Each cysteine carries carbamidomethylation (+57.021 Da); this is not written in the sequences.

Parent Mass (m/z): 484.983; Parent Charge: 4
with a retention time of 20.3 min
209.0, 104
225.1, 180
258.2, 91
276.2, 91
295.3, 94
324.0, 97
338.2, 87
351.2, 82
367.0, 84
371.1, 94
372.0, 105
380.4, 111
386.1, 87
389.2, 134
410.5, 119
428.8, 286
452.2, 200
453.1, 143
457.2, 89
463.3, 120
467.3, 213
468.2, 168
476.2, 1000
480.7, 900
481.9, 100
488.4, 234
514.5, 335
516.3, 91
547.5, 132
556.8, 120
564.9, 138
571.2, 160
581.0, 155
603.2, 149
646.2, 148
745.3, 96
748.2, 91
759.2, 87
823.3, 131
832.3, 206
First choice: EPAVHYQHSEIGHNYR, high
Monoisotopic mass: 1935.8976 Da
Matched intensity: 37%
Precursor neutral mass: 1935.903 Da
Peak assignments: 338.2 (y2+ +YR) | 452.2 (y3+ +N) | 295.3 (y4++ +H) | 646.2 (y5+ +G) | 380.4 (y6++ +I) | 488.4 (y8++ +SE) | 556.8 (y9++ +H) | 514.5 (y12+++ +HYQ) | 209.0 (b2-H2O+) | 516.3 (b5-H2O+ or b9-H2O++) | 571.2 (y14+++ or y4-H2O+) | 480.7 (prec-H2O++++)

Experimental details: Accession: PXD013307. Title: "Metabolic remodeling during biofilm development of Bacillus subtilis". Source organism: Bacillus subtilis subsp. subtilis NCIB 3610 = ATCC 6051 = DSM 10. Sample details: strain: NCIB 3610; material: pellicle biofilm cells; time: 28 h. Cleavage enzyme: trypsin. The spectra were recorded with HCD fragmentation. The fragment scans are low resolution (about ±0.5 m/z).